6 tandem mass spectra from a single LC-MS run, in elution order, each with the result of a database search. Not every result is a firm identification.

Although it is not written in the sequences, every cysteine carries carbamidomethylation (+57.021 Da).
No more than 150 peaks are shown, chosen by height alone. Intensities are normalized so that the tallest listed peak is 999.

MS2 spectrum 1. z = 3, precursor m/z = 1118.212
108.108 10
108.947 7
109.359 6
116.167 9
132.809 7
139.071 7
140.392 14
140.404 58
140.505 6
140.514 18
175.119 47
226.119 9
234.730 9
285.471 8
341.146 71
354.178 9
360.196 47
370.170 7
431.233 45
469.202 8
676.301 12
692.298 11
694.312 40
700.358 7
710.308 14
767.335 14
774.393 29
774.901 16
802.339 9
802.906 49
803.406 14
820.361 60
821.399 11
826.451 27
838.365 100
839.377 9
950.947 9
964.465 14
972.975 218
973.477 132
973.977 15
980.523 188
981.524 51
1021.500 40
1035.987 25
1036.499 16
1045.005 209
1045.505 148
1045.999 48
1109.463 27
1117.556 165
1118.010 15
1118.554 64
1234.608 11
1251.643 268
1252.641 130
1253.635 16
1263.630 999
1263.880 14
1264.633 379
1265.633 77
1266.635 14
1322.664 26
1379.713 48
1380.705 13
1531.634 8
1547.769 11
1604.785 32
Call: no reliable match

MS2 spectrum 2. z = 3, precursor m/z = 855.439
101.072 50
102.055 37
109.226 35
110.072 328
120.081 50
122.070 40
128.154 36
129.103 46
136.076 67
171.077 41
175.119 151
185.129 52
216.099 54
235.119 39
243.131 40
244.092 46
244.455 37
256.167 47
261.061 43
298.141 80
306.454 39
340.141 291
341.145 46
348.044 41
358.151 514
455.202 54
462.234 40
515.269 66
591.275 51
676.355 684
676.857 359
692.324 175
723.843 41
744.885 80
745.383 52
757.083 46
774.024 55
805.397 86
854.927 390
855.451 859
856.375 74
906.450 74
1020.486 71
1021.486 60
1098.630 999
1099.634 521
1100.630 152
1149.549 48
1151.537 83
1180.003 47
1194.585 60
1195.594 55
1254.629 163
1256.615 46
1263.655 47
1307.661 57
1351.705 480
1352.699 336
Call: unidentified

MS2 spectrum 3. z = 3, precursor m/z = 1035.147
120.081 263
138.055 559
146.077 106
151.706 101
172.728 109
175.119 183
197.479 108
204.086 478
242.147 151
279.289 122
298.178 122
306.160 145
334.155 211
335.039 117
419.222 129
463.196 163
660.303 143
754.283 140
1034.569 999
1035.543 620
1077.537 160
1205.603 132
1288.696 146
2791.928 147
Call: none found

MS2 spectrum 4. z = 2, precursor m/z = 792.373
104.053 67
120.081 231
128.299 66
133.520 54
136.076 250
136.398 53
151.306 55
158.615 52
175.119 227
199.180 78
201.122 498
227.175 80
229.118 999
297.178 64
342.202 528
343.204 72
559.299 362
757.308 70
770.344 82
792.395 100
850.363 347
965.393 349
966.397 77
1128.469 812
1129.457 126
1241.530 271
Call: no peptide assigned

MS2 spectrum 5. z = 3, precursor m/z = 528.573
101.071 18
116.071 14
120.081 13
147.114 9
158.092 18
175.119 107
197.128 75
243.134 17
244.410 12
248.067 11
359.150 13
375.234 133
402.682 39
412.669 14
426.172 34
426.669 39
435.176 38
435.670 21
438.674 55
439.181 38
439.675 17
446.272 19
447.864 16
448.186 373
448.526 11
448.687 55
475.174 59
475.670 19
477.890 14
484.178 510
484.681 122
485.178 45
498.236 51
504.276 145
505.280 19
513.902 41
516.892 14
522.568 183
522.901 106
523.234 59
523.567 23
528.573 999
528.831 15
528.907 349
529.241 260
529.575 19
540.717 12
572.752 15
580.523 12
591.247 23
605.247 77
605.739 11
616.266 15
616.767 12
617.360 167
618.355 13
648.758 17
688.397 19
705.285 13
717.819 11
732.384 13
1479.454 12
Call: no confident match

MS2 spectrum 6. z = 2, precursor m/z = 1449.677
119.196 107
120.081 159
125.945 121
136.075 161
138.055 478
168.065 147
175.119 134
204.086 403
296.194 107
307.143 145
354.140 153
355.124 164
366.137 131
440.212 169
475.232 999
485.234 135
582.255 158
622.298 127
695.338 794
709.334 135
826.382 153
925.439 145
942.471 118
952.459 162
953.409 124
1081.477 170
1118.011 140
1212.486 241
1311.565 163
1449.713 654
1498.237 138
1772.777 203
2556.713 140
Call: QQDLNIMVLASSSTVVMQDESFPACK (0.90)
Modified residues: only the fixed ones
Cleavages seen: 10 of 25
Peaks accounted for: y4 = 475.232 | b6-NH3 = 695.338 | y10 = 1212.486 | y16 = 1772.777 | b3-NH3 = 355.124 | y11 = 1311.565 | Imm-F = 120.081 | b5-NH3 = 582.255 | b3-H2O = 354.140 | b7-NH3 = 826.382 | b8-NH3 = 925.439 | y2 = 307.143 | b4 = 485.234 | y6 = 709.334 | y5 = 622.298 | y8 = 953.409 | b8 = 942.471

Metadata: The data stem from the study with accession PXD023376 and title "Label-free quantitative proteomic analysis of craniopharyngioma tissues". The sample material stems from Homo sapiens. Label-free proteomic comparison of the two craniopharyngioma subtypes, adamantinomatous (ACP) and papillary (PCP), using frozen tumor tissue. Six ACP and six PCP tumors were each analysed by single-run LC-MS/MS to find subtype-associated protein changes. Conditions of this sample: material: tumor tissue; clinical group: adamantinomatous craniopharyngioma. The sample was digested using trypsin. Instrument: Q Exactive Plus; fragmentation: HCD.